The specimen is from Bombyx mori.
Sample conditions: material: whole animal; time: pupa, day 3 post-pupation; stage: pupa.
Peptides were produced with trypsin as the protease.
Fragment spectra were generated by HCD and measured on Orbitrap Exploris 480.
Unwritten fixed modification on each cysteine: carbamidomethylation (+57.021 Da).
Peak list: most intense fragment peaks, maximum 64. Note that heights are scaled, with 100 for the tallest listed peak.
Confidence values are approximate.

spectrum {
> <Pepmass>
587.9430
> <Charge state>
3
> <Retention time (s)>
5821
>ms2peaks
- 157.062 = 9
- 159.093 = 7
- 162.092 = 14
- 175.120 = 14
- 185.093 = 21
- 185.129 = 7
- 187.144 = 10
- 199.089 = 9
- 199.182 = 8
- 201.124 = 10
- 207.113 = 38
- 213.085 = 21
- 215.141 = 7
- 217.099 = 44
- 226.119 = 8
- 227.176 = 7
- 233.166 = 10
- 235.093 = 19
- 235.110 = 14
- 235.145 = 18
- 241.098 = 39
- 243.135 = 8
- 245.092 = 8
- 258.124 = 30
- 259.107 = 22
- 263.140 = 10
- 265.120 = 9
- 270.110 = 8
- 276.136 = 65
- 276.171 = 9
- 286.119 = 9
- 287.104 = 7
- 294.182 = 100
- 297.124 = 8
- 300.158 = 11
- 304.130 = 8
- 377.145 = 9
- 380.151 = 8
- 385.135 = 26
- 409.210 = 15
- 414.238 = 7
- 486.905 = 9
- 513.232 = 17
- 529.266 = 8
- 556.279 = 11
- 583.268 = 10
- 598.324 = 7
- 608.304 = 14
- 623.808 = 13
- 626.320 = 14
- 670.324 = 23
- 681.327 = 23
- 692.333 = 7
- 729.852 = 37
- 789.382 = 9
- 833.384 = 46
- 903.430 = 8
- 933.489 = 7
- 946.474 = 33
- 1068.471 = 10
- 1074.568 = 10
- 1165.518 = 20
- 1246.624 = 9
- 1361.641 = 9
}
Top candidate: [+42.0106]-NFPDGDKLYNFDFK
How sure: 70%
Not ruled out: anything else - 30%
Neutral mass: 1760.807 Da
Explained peaks:
157.062 b1
270.110 internal PDG
276.136 a2
276.171 y2-H2O
286.119 b2-H2O
287.104 b2-NH3
294.182 y2
304.130 b2
377.145 internal NFD
385.135 internal PDGD
409.210 y3
414.238 internal GDKL
486.905 y12+++
513.232 internal PDGDK
556.279 y4
623.808 y10++
626.320 internal PDGDKL
670.324 y5
681.327 y11++
729.852 y12++
833.384 y6
946.474 y7
1074.568 y8
1246.624 y10
1361.641 y11